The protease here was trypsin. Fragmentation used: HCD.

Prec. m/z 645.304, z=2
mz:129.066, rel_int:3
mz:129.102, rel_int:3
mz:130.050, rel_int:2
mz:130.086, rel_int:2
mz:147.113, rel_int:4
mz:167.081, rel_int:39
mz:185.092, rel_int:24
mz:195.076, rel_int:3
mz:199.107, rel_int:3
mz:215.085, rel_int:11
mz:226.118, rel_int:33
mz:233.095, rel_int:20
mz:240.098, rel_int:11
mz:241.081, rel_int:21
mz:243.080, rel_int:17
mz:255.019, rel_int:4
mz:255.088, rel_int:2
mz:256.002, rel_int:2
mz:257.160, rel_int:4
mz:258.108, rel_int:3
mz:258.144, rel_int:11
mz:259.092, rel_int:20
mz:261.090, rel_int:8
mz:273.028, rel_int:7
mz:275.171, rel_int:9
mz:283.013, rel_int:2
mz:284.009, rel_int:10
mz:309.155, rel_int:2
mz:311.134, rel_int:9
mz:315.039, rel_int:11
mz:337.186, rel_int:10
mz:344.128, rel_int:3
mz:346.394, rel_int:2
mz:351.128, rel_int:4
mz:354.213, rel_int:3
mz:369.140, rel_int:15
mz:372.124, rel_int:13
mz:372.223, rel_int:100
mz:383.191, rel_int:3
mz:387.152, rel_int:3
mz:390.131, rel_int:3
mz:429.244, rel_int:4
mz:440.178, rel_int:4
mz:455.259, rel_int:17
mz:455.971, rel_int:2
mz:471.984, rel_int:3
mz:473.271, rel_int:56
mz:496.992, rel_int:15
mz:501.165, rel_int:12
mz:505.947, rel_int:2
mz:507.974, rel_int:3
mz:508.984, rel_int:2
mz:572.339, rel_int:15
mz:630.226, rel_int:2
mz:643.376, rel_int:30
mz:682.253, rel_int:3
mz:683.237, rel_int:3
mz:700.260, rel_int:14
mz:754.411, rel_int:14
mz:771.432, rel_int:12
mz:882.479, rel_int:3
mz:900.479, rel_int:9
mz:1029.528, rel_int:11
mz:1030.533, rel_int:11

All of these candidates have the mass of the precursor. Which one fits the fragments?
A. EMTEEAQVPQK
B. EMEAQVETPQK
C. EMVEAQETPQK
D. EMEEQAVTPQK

D, namely EMEEQAVTPQK.

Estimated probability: 0.99
Identified fragments: y3 = 372.22 | y4 = 473.27 | int(PQ) = 226.12 | y6 = 643.38 | int(EE-H2O) = 241.08 | int(EE) = 259.09 | a2 = 233.10 | b2-H2O = 243.08 | y4-H2O = 455.26 | y5 = 572.34 | int(EEQ-H2O) = 369.14 | b6-H2O = 700.26 | y7-NH3 = 754.41 | b3-H2O = 372.12 | y7 = 771.43 | b4-H2O = 501.17 | y2-NH3 = 258.14 | int(EQ-H2O) = 240.10 | y9+i = 1030.53 | y9 = 1029.53 | y8 = 900.48 | y2 = 275.17 | b2 = 261.09 | y1 = 147.11 | y2-H2O = 257.16 | y3-H2O = 354.21 | int(EQ) = 258.11 | y1-H2O = 129.10 | int(TP) = 199.11 | int(EEQ) = 387.15 | b3 = 390.13 | y1-NH3 = 130.09